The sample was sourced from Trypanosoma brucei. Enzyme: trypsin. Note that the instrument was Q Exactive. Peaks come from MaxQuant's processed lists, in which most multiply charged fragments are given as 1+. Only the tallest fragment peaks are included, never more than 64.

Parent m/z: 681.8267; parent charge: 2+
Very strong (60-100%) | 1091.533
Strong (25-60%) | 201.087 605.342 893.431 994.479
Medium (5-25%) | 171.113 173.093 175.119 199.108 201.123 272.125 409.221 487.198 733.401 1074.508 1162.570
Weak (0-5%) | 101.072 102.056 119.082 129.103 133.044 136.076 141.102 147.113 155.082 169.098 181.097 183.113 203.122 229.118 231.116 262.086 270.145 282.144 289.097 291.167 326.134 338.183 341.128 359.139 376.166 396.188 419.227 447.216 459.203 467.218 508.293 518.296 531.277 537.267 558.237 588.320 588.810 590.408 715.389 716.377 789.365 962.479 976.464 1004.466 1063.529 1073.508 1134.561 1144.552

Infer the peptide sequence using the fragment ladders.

The uncharged mass of the precursor at m/z 681.8267 (2+) is 1361.639 Da.

The y ions, taken from the C-terminus, build up from water plus a proton (19.018):
y1 175.119: +156.101 = R
y2 338.183: +163.064 = Y
y3 409.221: +71.038 = A
y4 508.293: +99.072 = V
y5 605.342: +97.049 = P
y6 733.401: +128.059 = Q
y7 893.431: +160.030 = C(+57.02)
y8 994.479: +101.048 = T
y9 1091.533: +97.054 = P
y10 1162.570: +71.037 = A
The gap from the last y ion to the whole peptide (MH+) is 200.08, which corresponds to possibly A + E

b series, read from the N-terminus, beginning at a proton (1.007):
b2 201.087: +200.080 = possibly A + E
b3 272.125: +71.038 = A

That gives (200.080 Da)APTC[Carbamidomethyl]QPVAYR; these steps do not settle the rest.

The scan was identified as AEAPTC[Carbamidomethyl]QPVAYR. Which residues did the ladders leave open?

AE weighs 200.080, for the gap of 200.080.
Its calculated mass is 1361.640 Da, and the precursor gives 1361.639.

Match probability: 99%
Ion assignments: 175.119 y1, 338.183 y2, 409.221 y3, 508.293 y4, 605.342 y5, 733.401 y6, 893.431 y7, 447.216 y7++, 994.479 y8, 1091.533 y9, 1162.570 y10, 201.087 b2, 272.125 b3, 588.320 y5-NH3, 716.377 y6-NH3, 976.464 y8-H2O, 1074.508 y9-NH3, 537.267 y9-H2O++, 1144.552 y10-H2O, 173.093 a2, 141.102 internal-AP-CO, 169.098 internal-AP, 171.113 internal-VA, 181.097 internal-PT-H2O, 199.108 internal-PT, 262.086 internal-TC[Carbamidomethyl], 270.145 internal-APT, 289.097 internal-C[Carbamidomethyl]Q, 341.128 internal-PTC[Carbamidomethyl]-H2O, 359.139 internal-PTC[Carbamidomethyl], 487.198 internal-PTC[Carbamidomethyl]Q, 101.072 immonium Q, 102.056 immonium E, 133.044 immonium C(cam), 136.076 immonium Y